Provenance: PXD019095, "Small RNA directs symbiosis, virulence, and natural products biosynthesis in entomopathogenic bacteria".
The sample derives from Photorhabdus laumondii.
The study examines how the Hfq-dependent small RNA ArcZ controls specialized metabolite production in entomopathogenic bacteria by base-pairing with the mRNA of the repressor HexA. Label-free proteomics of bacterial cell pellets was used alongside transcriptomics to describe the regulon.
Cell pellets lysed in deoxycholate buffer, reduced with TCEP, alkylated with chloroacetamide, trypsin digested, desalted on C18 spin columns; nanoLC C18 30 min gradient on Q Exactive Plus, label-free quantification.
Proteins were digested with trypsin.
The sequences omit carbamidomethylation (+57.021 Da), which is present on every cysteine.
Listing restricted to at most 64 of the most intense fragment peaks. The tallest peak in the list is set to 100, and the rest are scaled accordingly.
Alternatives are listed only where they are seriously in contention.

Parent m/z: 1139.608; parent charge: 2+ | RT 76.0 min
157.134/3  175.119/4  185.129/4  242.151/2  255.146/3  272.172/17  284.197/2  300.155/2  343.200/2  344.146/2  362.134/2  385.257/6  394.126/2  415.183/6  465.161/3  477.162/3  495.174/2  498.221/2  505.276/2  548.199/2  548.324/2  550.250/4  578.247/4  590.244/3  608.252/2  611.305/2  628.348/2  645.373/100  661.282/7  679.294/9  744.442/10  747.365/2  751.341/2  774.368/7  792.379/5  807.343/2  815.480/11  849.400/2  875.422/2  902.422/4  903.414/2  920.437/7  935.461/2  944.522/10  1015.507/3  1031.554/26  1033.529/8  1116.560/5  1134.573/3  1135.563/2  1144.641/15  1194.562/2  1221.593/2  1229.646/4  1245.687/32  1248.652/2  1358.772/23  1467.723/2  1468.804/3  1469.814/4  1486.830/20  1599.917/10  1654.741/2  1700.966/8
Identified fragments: y5 (645.373), y11 (1245.687), y9 (1031.554), y12 (1358.772), y13 (1486.830), y2 (272.172), y10 (1144.641), y7 (815.480), y8 (944.522), y14 (1599.917), y6 (744.442), b6 (679.294), b9 (1033.529), y15 (1700.966), b6-H2O (661.282), b8 (920.437), b7-H2O (774.368), b4 (415.183), y3 (385.257), b7 (792.379), b10-H2O (1116.560), y1 (175.119), y13-NH3 (1469.814), b8-H2O (902.422), b2 (185.129), b11-H2O (1229.646), b5 (578.247), a5 (550.250), b10 (1134.573), b9-H2O (1015.507), y2-NH3 (255.146), a2 (157.134), int(LQ) (242.151), b8-NH3 (903.414), int(DDYT) (495.174), b3 (300.155), int(LDD) (344.146), int(TLQ) (343.200), b10 isotope (1135.563), y5-NH3 (628.348), int(DDY) (394.126), y4 (548.324)
Top candidate: ALDDYTLQLTLSEAVPYLPR
Confidence in the match: 99%
Protein: Periplasmic oligopeptide-binding protein OppA (oppA, A0A6L9JM17) | Location: 166-185